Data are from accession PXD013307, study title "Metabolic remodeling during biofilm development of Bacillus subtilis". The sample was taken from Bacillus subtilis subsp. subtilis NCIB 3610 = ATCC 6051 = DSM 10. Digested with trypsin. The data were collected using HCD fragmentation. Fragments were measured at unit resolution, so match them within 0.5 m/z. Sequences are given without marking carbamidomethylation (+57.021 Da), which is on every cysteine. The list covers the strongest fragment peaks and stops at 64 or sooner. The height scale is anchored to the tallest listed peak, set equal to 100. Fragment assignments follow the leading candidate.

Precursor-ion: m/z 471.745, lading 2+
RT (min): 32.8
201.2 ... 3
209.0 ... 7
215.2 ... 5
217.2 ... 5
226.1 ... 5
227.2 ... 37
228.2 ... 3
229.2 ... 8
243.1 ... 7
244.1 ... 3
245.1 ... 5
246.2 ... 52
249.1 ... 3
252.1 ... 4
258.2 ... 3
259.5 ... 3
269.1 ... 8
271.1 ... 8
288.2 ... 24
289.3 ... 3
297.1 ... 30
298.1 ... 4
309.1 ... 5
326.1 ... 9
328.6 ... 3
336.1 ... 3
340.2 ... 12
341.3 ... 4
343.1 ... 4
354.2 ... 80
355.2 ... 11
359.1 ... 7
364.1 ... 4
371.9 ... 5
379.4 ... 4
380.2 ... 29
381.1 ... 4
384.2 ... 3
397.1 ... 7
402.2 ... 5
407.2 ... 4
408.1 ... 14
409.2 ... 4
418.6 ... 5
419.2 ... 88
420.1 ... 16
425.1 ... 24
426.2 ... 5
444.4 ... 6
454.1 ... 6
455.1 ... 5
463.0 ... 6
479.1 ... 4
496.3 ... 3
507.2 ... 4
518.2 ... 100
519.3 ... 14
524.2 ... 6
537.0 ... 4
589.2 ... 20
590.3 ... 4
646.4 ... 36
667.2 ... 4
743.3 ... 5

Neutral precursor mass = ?
With 1.00728 as the proton mass, (m/z − 1.00728) × 2 = 941.475 Da.

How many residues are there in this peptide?
Number of residues: 9.

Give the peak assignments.
288.2 = y2 +IR, 419.2 = y3 +M, 518.2 = y4 +V, 589.2 = y5 +A, 646.4 = y6 +G, 297.1 = b3 +(-17.03)-QAN, 354.2 = b4 +G, 425.1 = b5 +A, 524.2 = b6 +V, 271.1 = y2-NH3, 402.2 = y3-NH3, 336.1 = b4-H2O, 407.2 = b5-H2O, 408.1 = b5-NH3, 507.2 = b6-NH3, 269.1 = a3, 326.1 = a4, 355.2 = b4 M+1, 409.2 = b5-NH3 M+1, 420.1 = y3 M+1, 426.2 = b5 M+1, 519.3 = y4 M+1, 590.3 = y5 M+1

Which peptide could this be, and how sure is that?
(-17.03)-QANGAVMIR - 99%

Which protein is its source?
Polyribonucleotide nucleotidyltransferase (pnp, P50849), residues 27 to 35.